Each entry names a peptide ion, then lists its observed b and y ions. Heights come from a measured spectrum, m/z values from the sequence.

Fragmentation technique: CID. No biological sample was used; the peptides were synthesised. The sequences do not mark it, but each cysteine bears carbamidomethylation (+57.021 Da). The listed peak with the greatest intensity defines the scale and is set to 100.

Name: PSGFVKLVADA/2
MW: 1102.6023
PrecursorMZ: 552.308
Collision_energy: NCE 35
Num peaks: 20
185.09 6 b2
205.08 9 y2
242.11 3 b3
276.12 7 y3
375.19 3 y4
389.18 12 b4
414.75 4 b8 2+
450.27 4 b9 2+
460.27 4 y9 2+
488.25 25 b5
507.78 100 b10 2+
616.37 22 y6
715.43 21 y7
729.43 9 b7
828.50 34 b8
862.50 4 y8
899.53 23 b9
919.52 29 y9
1006.56 15 y10
1014.56 2 b10

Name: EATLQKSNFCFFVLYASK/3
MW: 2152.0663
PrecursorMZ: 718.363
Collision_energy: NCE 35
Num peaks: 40
234.14 9 y2
302.13 4 b3
305.18 11 y3
340.70 3 y6 2+
379.71 10 b7 2+
414.24 11 y7 2+
415.22 4 b4
436.73 3 b8 2+
468.25 64 y4
487.77 19 y8 2+
510.26 14 b9 2+
543.28 10 b5
567.79 23 y9 2+
581.33 73 y5
590.28 23 b10 2+
641.32 37 y10 2+
663.81 11 b11 2+
671.37 9 b6
680.40 73 y6
698.34 43 y11 2+
737.35 14 b12 2+
741.86 13 y12 2+
758.40 9 b7
786.88 10 b13 2+
805.91 80 y13 2+
827.47 79 y7
843.42 21 b14 2+
869.93 100 y14 2+
872.45 24 b8
924.95 11 b15 2+
926.48 31 y15 2+
960.47 19 b16 2+
974.53 74 y8
977.00 39 y16 2+
1003.99 13 b17 2+
1012.52 9 y17 2+
1019.52 7 b9
1134.57 24 y9
1179.55 3 b10
1281.63 4 y10

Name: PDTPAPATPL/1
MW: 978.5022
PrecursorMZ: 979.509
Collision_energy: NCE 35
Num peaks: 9
330.20 3 y3
482.22 18 b5
498.29 63 y5
569.33 3 y6
650.31 19 b7
666.38 34 y7
751.36 100 b8
767.43 8 y8
848.41 7 b9

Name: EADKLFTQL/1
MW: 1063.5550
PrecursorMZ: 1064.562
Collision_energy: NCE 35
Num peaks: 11
361.21 3 y3
444.21 17 b4
508.28 4 y4
557.29 43 b5
621.36 7 y5
704.36 88 b6
749.46 24 y6
805.41 58 b7
864.48 21 y7
933.47 100 b8
935.52 9 y8

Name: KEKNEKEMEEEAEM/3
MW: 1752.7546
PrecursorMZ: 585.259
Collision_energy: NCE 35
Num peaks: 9
279.10 2 y2
509.26 2 b8 2+
573.78 8 b9 2+
629.33 1 b5
638.30 6 b10 2+
702.82 9 b11 2+
738.34 29 b12 2+
802.86 100 b13 2+
813.34 2 y13 2+

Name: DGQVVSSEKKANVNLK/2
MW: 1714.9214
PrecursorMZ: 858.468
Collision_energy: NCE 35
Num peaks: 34
301.11 13 b3
374.24 6 y3
400.18 15 b4
473.31 4 y4
499.25 7 b5
522.31 2 y9 2+
565.30 1 b11 2+
586.28 10 b6
587.35 8 y5
609.35 6 y11 2+
622.32 2 b12 2+
658.39 28 y6
671.85 2 b13 2+
673.32 2 b7
708.41 11 y13 2+
728.87 6 b14 2+
772.44 5 y14 2+
785.42 23 b15 2+
786.48 25 y7
800.95 100 y15 2+
802.36 11 b8
914.58 18 y8
930.45 2 b9
1043.62 9 y9
1058.55 15 b10
1129.58 7 b11
1130.65 17 y10
1217.68 43 y11
1243.63 6 b12
1316.75 21 y12
1342.70 10 b13
1415.82 2 y13
1456.74 4 b14
1569.82 2 b15

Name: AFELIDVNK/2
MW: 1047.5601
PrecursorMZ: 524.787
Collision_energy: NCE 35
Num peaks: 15
219.11 46 b2
261.16 10 y2
348.16 33 b3
360.22 9 y3
415.73 10 y7 2+
461.24 48 b4
475.25 63 y4
489.27 9 y8 2+
574.32 45 b5
588.34 75 y5
689.35 8 b6
701.42 67 y6
788.42 12 b7
830.46 100 y7
902.46 5 b8

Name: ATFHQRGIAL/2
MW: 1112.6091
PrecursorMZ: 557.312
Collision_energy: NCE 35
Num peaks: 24
132.10 16 y1
173.09 37 b2
203.14 10 y2
293.14 2 b5 2+
316.22 3 y3
320.16 7 b3
371.19 3 b6 2+
373.24 5 y4
397.74 32 y7 2+
399.70 20 b7 2+
456.25 100 b8 2+
457.22 11 b4
471.27 42 y8 2+
491.76 100 b9 2+
521.79 13 y9 2+
529.35 26 y5
585.28 4 b5
657.40 27 y6
741.38 6 b6
794.46 18 y7
798.40 6 b7
911.48 15 b8
941.53 63 y8
982.52 33 b9

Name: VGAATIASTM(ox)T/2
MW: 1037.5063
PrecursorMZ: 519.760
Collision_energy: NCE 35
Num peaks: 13
267.10 18 y2
299.17 9 b4
368.15 45 y3
400.22 36 b5
455.18 100 y4
513.30 36 b6
526.22 18 y5
584.34 73 b7
639.30 36 y6
671.37 27 b8
740.35 18 y7
772.42 9 b9
919.46 82 b10